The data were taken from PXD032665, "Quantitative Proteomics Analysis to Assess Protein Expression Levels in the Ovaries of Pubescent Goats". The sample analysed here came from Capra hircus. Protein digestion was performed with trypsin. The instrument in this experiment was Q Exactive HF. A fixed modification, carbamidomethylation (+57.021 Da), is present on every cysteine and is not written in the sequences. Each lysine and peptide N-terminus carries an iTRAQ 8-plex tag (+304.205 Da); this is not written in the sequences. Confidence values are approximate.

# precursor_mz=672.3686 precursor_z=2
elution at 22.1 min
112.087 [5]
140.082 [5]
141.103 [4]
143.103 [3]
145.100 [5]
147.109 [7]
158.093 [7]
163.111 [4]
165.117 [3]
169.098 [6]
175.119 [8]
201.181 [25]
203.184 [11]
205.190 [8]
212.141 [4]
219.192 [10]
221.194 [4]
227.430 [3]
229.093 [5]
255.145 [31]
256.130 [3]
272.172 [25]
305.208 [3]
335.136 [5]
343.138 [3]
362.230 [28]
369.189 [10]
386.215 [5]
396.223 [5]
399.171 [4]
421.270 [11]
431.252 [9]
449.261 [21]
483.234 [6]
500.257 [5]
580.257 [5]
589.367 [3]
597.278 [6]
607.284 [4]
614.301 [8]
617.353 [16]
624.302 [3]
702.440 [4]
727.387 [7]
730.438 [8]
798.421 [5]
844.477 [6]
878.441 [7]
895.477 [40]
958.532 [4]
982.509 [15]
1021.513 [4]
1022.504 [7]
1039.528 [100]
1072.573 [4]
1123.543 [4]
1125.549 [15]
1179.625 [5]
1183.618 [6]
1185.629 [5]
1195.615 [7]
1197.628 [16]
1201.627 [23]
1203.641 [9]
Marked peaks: 175.119 y1 +R; 272.172 y2 +P; 386.215 y3 +N; 500.257 y4 +N; 614.301 y5 +N; 727.387 y6 +L; 798.421 y7 +A; 895.477 y8 +P; 982.509 y9 +S; 362.230 b1 +G; 449.261 b2 +S; 617.353 b4 +PA; 730.438 b5 +L; 844.477 b6 +N; 958.532 b7 +N; 1072.573 b8 +N; 158.093 y1-NH3; 255.145 y2-NH3; 369.189 y3-NH3; 483.234 y4-NH3; 597.278 y5-NH3; 878.441 y8-NH3; 431.252 b2-H2O; 421.270 a2; 141.103 PA-CO internal; 169.098 PA internal; 229.093 NN internal; 256.130 SPA internal; 343.138 NNN internal; 396.223 PALN internal; 112.087 immonium R-NH3
Candidate: GSPALNNNPR [99%]
Modifications: only the fixed ones | Monoisotopic mass: 1342.7260 Da | Share of listed intensity explained: 50% | Backbone bonds with an ion: 9 of 9 | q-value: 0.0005 | Precursor neutral mass: 1342.723 Da | Peptide ends: one end was not made by the enzyme | Order not shown by the fragments: none